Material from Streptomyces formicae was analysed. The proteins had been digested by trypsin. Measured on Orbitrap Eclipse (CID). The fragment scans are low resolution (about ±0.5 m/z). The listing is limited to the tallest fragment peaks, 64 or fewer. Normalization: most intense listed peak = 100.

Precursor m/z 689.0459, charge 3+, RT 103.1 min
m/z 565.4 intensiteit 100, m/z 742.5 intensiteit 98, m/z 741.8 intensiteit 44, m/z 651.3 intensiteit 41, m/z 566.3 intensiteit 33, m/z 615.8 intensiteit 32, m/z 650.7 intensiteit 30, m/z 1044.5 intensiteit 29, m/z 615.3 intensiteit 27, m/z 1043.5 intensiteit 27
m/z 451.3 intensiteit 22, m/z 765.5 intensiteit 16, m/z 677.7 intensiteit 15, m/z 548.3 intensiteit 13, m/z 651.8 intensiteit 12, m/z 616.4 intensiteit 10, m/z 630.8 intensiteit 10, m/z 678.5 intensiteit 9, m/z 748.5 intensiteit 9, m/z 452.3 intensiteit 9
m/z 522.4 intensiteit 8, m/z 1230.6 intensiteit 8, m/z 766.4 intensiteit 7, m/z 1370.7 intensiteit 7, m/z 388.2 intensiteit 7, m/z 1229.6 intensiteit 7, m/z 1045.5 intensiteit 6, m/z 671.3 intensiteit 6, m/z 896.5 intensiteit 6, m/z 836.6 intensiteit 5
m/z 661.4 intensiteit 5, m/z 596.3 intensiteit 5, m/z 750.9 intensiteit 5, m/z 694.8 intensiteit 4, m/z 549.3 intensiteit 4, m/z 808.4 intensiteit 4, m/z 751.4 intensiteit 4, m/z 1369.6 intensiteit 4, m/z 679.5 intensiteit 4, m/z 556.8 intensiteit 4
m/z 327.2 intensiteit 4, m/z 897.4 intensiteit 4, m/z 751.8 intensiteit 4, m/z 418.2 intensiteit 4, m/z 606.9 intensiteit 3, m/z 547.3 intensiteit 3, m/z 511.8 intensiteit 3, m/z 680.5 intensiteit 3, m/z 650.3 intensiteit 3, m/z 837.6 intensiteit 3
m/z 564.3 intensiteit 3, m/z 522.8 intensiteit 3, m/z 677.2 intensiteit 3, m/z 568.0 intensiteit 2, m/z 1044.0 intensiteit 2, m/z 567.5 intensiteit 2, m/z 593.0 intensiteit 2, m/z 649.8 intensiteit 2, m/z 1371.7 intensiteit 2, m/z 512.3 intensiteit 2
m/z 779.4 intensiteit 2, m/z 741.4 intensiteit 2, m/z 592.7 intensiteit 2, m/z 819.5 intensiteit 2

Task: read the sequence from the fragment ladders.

The precursor is at m/z 689.0459, its charge is 3+, and its neutral mass is 2064.116 Da.

y series, C-terminal end first, starting from the mass of water plus a proton (19.018):
y1 451.3: +432.3 = K(+304.21)
y2 565.4: +114.1 = N
y3 678.5: +113.1 = L/I
y4 765.5: +87.0 = S
y5 836.6: +71.1 = A
Subtract the last y ion from the whole peptide (MH+): 1228.5 = residues left unassigned

From a start of one proton (1.007), the b ions read from the N-terminal end:
b1 418.2: +417.2 = L/I with the terminal +304.21
b? 896.5: +478.3 = residues left unassigned
b? 1043.5: +147.0 = F
b? 1229.6: +186.1 = W

Partial sequence: [+304.2071]-L{478.3}FWASLNK[+304.2071]. Leu and Ile weigh the same, so both are written L.

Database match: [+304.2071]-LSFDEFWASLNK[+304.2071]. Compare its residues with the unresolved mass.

Gap 478.3 -> SFDE (478.170)
Total: 2064.118 Da calculated, 2064.116 Da from the precursor.

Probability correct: 99%
What each peak is: {"y2": 565.4, "b10-H2O++": 741.8, "b8++": 651.3, "y2 iso1": 566.3, "b7++": 615.8, "b6": 1043.5, "y1": 451.3, "y4": 765.5, "y2-NH3": 548.3, "y3": 678.5, "y4-NH3": 748.5, "y1 iso1": 452.3, "b6++": 522.4, "y4 iso1": 766.4, "b7": 1229.6, "b5": 896.5, "y5": 836.6, "y3-NH3": 661.4, "b10++": 750.9, "y2-NH3 iso1": 549.3, "b9-H2O": 1369.6, "y3 iso1": 679.5, "b5 iso1": 897.4, "b1": 418.2, "y6++": 511.8, "y5 iso1": 837.6, "y8++": 649.8, "y5-NH3": 819.5}